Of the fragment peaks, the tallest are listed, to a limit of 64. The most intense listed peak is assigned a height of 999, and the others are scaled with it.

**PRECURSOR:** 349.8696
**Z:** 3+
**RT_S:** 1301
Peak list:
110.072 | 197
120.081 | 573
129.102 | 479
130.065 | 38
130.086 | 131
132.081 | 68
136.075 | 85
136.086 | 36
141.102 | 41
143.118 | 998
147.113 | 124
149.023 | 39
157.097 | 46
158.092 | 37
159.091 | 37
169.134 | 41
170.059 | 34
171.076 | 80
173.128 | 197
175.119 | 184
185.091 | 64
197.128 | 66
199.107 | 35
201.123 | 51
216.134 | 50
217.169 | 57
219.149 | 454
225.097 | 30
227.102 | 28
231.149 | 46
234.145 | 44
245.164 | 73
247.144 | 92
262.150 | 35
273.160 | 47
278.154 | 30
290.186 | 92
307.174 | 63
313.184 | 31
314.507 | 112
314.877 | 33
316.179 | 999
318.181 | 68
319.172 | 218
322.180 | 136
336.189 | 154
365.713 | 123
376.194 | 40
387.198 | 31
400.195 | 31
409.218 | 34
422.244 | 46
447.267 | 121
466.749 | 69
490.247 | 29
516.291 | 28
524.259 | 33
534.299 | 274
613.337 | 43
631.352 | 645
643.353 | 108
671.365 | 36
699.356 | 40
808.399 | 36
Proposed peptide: (cam)-IFVPSKGSR - 0.70 or something else - 0.30
Annotation: 120.081 [immonium F]; 143.118 [a1]; 157.097 [PS-CO internal]; 158.092 [y1-NH3]; 169.134 [VP-CO internal]; 175.119 [y1]; 185.091 [PS internal]; 197.128 [VP internal]; 216.134 [SK internal]; 219.149 [FV-CO internal]; 247.144 [FV internal]; 262.150 [y2]; 290.186 [a2]; 307.174 [y6-H2O++]; 316.179 [y6++]; 318.181 [b2]; 319.172 [y3]; 365.713 [y7++]; 447.267 [y4]; 516.291 [y5-H2O]; 534.299 [y5]; 613.337 [y6-H2O]; 631.352 [y6]

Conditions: Material from Homo sapiens was analysed. Conditioned medium filtered and concentrated (10 kDa), ethanol-precipitated, trypsin in-solution digest, SPE desalting; 1 µg peptide on nano-RSLC C18 50 cm, 180 min gradient, Q Exactive Plus, DDA top15 HCD. Conditions of this sample: strain: LN308 glioblastoma cell line; material: conditioned medium (secretome); medium: serum-free DMEM; extract: ethanol-precipitated proteins, tryptic digest. Proteolysis was carried out with trypsin. Fragmentation = HCD.